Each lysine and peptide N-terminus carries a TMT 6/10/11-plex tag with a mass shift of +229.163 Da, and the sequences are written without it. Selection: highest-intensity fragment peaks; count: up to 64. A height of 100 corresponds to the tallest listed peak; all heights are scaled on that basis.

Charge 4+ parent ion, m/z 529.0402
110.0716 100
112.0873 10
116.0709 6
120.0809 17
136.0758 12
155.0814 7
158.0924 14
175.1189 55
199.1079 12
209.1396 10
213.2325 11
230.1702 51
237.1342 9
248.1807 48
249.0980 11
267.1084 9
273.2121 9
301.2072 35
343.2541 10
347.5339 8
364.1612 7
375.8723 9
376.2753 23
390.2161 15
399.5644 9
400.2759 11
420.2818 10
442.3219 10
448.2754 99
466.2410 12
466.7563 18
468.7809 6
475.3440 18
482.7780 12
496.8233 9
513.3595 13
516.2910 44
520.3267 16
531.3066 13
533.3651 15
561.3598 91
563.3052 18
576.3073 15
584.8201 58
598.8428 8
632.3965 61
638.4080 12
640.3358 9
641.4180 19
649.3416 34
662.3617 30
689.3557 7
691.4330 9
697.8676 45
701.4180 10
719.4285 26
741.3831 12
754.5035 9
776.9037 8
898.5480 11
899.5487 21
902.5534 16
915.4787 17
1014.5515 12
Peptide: AFLASPEHVNRPVFGSR
How sure: near certain
Molecular formula: C93[13C]4H150N27[15N]O25 | Calculated monoisotopic mass: 2112.1431 Da | Precursor mass error: -5.4 ppm | Matched intensity: 72% | Bonds covered: 12 of 16 | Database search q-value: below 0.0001 | Species: Equus caballus | Precursor neutral mass: 2112.132 Da
Labelled peaks: 110.0716: imm(H) | 448.2754: b2 | 561.3598: b3 | 632.3965: b4 | 584.8201: y10^2 | 175.1189: y1 | 230.1702: whole tag | 697.8676: y12^2 | 516.2910: y9^2 | 301.2072: b1 | 649.3416: y11^2 | 662.3617: y6 | 719.4285: b5 | 466.7563: y8^2 | 915.4787: y8-NH3 | 120.0809: imm(F) | 390.2161: y10^3 | 533.3651: a3 | 576.3073: y10-NH3^2 | 158.0924: y1-NH3 | 1014.5515: y9-NH3 | 466.2410: y4 | 741.3831: y13^2 | 249.0980: int(EH-H2O) | 112.0873: imm(R-NH3) | 701.4180: b5-H2O | 209.1396: int(HV-CO) | 420.2818: a2 | 640.3358: y11-H2O^2 | 691.4330: a5 | 237.1342: int(HV) | 273.2121: a1 | 267.1084: int(EH) | 776.9037: y14^2 | 689.3557: y12-NH3^2 | 364.1612: int(PEH)

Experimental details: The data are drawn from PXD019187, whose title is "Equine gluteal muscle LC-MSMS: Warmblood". In terms of species, the sample is from Equus caballus. Recorded for this sample: strain: Warmblood; material: gluteus medius muscle; mixed groups: myofibrillar myopathy and control horses in one TMT10 set; extract: RIPA buffer protein extract, tryptic peptides. Proteolytic enzyme: trypsin. Instrument used: Q Exactive HF.